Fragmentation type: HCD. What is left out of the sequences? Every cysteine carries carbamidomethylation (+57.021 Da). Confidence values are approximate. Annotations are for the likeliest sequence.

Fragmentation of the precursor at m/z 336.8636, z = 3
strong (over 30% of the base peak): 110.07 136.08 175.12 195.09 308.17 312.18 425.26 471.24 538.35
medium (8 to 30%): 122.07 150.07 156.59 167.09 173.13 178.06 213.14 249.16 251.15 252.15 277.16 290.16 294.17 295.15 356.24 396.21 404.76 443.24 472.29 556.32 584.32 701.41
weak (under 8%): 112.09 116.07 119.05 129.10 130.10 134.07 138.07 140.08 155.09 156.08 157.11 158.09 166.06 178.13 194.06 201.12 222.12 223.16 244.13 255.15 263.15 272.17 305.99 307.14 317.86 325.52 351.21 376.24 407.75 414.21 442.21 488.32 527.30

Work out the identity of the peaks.
imm. H = 110.07, imm. R-NH3 = 112.09, imm. Y = 136.08, y2 2+ = 156.59, y1-H2O = 157.11, y1-NH3 = 158.09, a2 = 167.09, y1 = 175.12, b2 = 195.09, y3 2+ = 213.14, int(HL-CO) = 223.16, int(HL) = 251.15, b3-H2O = 290.16, y2-H2O = 294.17, y2-NH3 = 295.15, b3 = 308.17, y2 = 312.18, y7 3+ = 317.86, y5 2+ = 351.21, y6 2+ = 407.75, int(HLY) = 414.21, y3 = 425.26, a4 = 443.24, b4 = 471.24, int(HLYL) = 527.30, y4 = 538.35, a5 = 556.32, b5 = 584.32, y5 = 701.41

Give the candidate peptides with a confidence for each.
GHLYLLHR [0.99]